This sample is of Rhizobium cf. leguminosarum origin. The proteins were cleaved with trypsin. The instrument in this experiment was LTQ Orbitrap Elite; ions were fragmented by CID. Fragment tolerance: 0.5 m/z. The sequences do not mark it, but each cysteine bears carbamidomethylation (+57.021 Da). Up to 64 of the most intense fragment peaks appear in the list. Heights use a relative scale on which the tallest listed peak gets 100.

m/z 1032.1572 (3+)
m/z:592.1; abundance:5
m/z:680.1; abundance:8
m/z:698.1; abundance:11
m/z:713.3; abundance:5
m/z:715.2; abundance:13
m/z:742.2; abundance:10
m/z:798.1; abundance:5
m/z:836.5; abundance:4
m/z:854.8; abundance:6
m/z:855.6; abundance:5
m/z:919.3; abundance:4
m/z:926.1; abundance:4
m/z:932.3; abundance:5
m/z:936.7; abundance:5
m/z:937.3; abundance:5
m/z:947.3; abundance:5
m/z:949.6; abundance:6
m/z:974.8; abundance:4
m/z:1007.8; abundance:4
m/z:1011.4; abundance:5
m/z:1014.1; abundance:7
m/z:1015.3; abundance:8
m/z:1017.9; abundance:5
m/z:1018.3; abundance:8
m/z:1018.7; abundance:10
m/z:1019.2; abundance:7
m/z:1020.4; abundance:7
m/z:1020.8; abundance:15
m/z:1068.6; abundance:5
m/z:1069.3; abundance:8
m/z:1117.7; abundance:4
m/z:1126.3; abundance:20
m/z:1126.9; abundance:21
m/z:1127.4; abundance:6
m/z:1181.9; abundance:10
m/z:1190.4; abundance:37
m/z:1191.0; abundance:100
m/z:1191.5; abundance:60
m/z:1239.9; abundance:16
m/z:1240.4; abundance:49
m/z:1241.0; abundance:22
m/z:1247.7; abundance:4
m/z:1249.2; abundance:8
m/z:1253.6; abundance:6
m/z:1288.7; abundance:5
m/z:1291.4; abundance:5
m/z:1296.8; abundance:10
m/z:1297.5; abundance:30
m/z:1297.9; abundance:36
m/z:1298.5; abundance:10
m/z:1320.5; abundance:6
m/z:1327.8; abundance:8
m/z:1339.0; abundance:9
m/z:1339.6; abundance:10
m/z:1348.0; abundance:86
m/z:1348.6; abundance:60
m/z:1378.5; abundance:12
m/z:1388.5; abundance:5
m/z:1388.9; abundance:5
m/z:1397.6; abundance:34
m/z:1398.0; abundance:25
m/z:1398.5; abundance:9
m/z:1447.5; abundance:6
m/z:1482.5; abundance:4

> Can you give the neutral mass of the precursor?
That works out to 3093.450 Da: (m/z − 1.00728) × 3.

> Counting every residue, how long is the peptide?
27 residues.

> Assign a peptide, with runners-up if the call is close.
DWVTNVEDTYYLIGTAAGPHPYPEMVR, confident

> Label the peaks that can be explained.
713.3  y13++
715.2  b6
742.2  y14++
936.7  y17++
1011.4  y8-NH3
1018.3  y18++
1068.6  y19++
1126.3  y20++
1191.0  y21++
1240.4  y22++
1253.6  y11
1297.5  y23++
1348.0  y24++
1397.6  y25++

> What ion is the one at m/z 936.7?
The peak at m/z 936.7 belongs to y17++, i.e. the last 17 residues (YLIGTAAGPHPYPEMVR), charge 2+.

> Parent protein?
Tryptophan synthase beta chain (trpB, B5ZV70, Rhizobium leguminosarum), residues 188 to 214 (shared; other genes: 1).

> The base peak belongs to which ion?
m/z 1191.0, ion y21++, the last 21 residues (EDTYYLIGTAAGPHPYPEMVR), charge 2+.